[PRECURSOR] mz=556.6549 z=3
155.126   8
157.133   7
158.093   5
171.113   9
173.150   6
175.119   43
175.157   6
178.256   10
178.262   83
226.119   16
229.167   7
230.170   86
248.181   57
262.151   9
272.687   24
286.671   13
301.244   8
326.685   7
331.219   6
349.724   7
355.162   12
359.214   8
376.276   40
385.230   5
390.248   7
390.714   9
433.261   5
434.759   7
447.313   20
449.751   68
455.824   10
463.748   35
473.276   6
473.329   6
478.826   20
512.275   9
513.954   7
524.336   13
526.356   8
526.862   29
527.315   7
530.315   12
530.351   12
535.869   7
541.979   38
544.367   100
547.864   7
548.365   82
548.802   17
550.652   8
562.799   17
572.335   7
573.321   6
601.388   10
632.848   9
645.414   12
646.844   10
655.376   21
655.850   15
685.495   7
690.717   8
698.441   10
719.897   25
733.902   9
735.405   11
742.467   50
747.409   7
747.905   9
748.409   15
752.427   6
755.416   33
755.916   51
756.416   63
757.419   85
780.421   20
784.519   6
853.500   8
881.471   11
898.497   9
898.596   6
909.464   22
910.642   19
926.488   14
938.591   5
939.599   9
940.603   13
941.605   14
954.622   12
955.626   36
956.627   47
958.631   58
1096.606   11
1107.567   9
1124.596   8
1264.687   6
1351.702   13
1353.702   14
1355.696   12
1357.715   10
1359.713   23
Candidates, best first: {"(tmt)-EGRPQEPTPAK(tmt)": "99%"}
Modified residues: a TMT 6/10/11-plex tag on the N-terminus and a TMT 6/10/11-plex tag on K11
Precursor mass error: +1.2 ppm
Bond coverage: 7 of 10
Measured neutral mass: 1666.943 Da
Stretches of unproven order: G2-R3, P4-E6
Peak assignments:
intact tag: 230.170
y(3)²⁺: 272.687
b(3)²⁺: 286.671
b(4)-NH3²⁺: 326.685
a(1): 331.219
int PQE: 355.162
b(1): 359.214
y(1): 376.276
b(5)-NH3²⁺: 390.714
y(2): 447.313
b(6)²⁺: 463.748
b(7)²⁺: 512.275
y(3)-H2O: 526.356
y(3): 544.367
prec-H2O³⁺: 550.652
b(8)²⁺: 562.799
b(3): 572.335
y(4): 645.414
b(10)²⁺: 646.844
y(10)²⁺: 655.376
y(5): 742.467
b(5)-NH3: 780.421
y(6)-H2O: 853.500
a(6): 898.497
b(6)-NH3: 909.464
b(6): 926.488
b(8)-NH3: 1107.567
b(8): 1124.596

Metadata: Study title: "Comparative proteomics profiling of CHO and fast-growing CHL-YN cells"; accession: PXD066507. In terms of species, the sample is from Cricetulus griseus. Sample conditions: tmt channels: CHO-K1-IgG cells, CHL-YN-IgG cells, lung tissue (triplicates); fraction: 24. The peptides come from proteins digested with trypsin. Data were collected with HCD fragmentation on Orbitrap Fusion Lumos.